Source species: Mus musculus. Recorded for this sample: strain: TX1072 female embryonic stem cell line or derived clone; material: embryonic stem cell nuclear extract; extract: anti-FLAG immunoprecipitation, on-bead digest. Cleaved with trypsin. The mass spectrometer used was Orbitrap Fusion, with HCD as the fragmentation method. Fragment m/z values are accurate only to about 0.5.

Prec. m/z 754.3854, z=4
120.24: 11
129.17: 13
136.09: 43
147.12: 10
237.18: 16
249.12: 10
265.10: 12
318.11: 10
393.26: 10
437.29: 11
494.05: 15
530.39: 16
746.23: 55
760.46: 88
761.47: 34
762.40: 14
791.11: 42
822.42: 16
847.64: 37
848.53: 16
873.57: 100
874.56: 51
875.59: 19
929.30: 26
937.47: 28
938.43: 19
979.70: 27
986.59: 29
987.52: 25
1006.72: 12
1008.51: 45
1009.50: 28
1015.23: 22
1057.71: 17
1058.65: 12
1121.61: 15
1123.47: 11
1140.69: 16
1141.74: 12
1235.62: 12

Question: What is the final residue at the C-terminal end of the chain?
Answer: Lysine (K).

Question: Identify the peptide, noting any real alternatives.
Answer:
* ERIVFDILATYLSEENLADYEHFVK 99%

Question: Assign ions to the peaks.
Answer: 873.57 = b7 | 760.46 = b6 | 874.56 = b7 M+1 | 1008.51 = y8 | 136.09 = immonium Y | 791.11 = y13++ | 847.64 = y14++ | 986.59 = b8 | 1009.50 = y8 M+1 | 937.47 = y7 | 979.70 = y16++ | 929.30 = y15++ | 1015.23 = y17++ | 938.43 = y7 M+1 | 1057.71 = b9 | 530.39 = y4 | 822.42 = y6 | 1140.69 = b10-H2O | 1121.61 = y9 | 494.05 = b8++ | 129.17 = y1-H2O | 1235.62 = y10 | 1058.65 = b9 M+1 | 1141.74 = b10-H2O M+1 | 437.29 = b7++ | 120.24 = immonium F | 147.12 = y1 | 393.26 = y3

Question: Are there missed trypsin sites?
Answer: It contains 1, located after R2.

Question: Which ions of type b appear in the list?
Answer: b6, b7, b8 and b9.

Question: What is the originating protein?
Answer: Protein Shroom2 (Shroom2, A2ALU4), residues 1421 to 1445.